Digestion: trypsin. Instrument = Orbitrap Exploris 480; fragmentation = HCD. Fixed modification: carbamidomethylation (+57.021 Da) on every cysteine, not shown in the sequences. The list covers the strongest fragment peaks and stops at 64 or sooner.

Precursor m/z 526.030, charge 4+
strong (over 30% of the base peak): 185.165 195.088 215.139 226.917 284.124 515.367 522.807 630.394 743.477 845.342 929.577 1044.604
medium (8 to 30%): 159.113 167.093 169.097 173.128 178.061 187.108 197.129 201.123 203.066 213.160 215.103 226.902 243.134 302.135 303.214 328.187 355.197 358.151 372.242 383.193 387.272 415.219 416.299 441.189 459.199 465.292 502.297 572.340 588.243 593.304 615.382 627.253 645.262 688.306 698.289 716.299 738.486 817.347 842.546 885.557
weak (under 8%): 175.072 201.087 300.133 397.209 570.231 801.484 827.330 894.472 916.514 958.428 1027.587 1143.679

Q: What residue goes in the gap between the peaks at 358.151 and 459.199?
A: The step is 101.048; threonine (T) has residue mass 101.048 and matches it.

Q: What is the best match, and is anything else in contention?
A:
1. GHYTEGAELVDSVLDIVRK [0.99]

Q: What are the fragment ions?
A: 159.113: internal-SV-28 | 167.093: a2 | 169.097: internal-SV-18 | 175.072: internal-DS-28 | 185.165: internal-LV-28 | 187.108: internal-SV | 195.088: b2 | 201.087: internal-AE | 203.066: internal-DS | 213.160: internal-LV | 215.103: internal-VD | 215.139: internal-EL-28 | 243.134: internal-EL | 284.124: internal-VDS-18 | 302.135: internal-VDS | 303.214: y2 | 328.187: internal-LVD | 358.151: b3 | 372.242: y6(2+) | 415.219: internal-LVDS | 441.189: b4-18 | 459.199: b4 | 465.292: y8(2+) | 515.367: y4 | 522.807: y9(2+) | 570.231: b5-18 | 572.340: y10(2+) | 588.243: b5 | 627.253: b6-18 | 630.394: y5 | 645.262: b6 | 688.306: a7 | 698.289: b7-18 | 716.299: b7 | 743.477: y6 | 817.347: a8 | 827.330: b8-18 | 842.546: y7 | 845.342: b8 | 929.577: y8 | 958.428: b9 | 1027.587: y9-17 | 1044.604: y9 | 1143.679: y10

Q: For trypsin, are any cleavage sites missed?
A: 1 left uncut: after R18.

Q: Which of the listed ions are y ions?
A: y2, y4, y5, y6, y7, y8, y9 and y10.

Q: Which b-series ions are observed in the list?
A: b2, b3, b4, b5, b6, b7, b8 and b9.

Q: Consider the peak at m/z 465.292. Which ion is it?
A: The ion observed at m/z 465.292 is y8(2+). It represents the last 8 residues (SVLDIVRK), charge 2+.